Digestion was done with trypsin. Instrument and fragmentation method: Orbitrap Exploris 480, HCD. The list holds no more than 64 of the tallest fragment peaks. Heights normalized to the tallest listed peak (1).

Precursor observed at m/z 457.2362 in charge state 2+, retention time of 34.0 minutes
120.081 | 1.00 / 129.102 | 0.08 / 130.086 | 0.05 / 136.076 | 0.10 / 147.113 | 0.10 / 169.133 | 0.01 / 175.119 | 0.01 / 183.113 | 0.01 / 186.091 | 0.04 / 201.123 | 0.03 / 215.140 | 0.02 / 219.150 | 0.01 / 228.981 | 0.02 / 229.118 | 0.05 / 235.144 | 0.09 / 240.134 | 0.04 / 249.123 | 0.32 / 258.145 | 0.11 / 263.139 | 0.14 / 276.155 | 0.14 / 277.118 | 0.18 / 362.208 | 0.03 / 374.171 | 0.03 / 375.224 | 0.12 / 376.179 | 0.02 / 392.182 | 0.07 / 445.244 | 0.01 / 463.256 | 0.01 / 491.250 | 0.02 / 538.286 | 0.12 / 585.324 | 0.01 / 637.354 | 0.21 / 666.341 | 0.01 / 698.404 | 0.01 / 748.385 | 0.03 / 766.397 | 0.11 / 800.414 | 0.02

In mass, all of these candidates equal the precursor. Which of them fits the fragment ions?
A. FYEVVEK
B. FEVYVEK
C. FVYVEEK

Choice B (FEVYVEK). Ion types: b and y; matched: 4 for A, 7 for B and 3 for C.

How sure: 99%
Interpreted peaks:
- y(1)+, 147.11
- y(2)+, 276.16
- y(3)+, 375.22
- y(4)+, 538.29
- y(5)+, 637.35
- y(6)+, 766.40
- b(2)+, 277.12
- y(1)-H2O+, 129.10
- y(1)-NH3+, 130.09
- y(2)-H2O+, 258.15
- y(6)-H2O+, 748.39
- a(2)+, 249.12
- internal-EV-CO, 201.12
- internal-EV, 229.12
- internal-VY-CO, 235.14
- internal-VY, 263.14
- internal-VYV, 362.21
- internal-EVY-H2O, 374.17
- internal-EVY, 392.18
- internal-EVYV, 491.25
- imm(F), 120.08
- imm(Y), 136.08